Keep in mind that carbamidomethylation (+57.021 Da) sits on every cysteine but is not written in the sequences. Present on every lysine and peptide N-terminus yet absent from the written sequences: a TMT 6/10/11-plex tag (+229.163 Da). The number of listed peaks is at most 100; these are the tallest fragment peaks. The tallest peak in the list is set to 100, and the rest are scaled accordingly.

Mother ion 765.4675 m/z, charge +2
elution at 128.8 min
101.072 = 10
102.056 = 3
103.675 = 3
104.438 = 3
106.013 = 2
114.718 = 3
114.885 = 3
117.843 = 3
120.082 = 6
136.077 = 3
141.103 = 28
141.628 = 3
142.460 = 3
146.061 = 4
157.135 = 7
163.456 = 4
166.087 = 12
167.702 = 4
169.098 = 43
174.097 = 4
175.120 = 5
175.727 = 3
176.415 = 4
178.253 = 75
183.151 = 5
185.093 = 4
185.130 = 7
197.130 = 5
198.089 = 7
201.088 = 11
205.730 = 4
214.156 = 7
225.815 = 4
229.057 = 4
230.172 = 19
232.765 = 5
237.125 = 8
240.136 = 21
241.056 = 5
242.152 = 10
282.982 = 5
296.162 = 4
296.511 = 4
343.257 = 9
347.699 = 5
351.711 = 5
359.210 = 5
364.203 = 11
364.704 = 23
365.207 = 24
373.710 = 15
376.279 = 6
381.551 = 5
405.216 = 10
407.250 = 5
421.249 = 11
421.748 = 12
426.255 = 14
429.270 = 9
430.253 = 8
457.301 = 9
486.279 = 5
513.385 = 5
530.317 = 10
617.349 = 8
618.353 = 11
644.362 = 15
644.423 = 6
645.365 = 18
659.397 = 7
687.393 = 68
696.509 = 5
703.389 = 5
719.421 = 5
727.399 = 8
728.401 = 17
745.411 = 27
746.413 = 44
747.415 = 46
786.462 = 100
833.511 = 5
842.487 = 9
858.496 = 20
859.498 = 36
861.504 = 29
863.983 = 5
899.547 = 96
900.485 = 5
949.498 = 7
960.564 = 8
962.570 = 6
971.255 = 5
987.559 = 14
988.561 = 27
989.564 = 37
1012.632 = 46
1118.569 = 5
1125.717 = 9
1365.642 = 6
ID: INTEVILLPAAF
Certainty: 99%
Chemical formula: C70[13C]4H121N14[15N]O19 | Calculated monoisotopic mass: 1528.9068 Da | Mass error: +8.9 ppm | Cleavages seen: 9 of 11 | Protein match: Formate dehydrogenase, alpha subunit (Dhaf_4271, B8FUK6) | Protein positions: 590-601 | Species: Desulfitobacterium hafniense | Specificity: one end was not made by the enzyme
Ion assignments: immonium E at 102.056; immonium F at 120.082; y1 at 166.087; intact tag at 230.172; y2 at 237.125; PAA internal at 240.136; b1 at 343.257; y4 at 405.216; b2 at 457.301; a4 at 659.397; b4 at 687.393; b5 at 786.462; b6 at 899.547; b7 at 1012.632; b8 at 1125.717

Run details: Sample from Desulfitobacterium hafniense DCB-2. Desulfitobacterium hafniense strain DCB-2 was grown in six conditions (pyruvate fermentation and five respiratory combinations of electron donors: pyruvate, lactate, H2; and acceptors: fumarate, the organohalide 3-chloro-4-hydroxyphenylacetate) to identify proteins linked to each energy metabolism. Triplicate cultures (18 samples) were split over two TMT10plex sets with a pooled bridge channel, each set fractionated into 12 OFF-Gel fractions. Experimental condition: strain: DCB-2; material: cells; extract: OFF-Gel peptide fraction; fraction: 01. The enzyme used for digestion was trypsin. The fragmentation method was HCD, and the measurements were made on Orbitrap Fusion Lumos.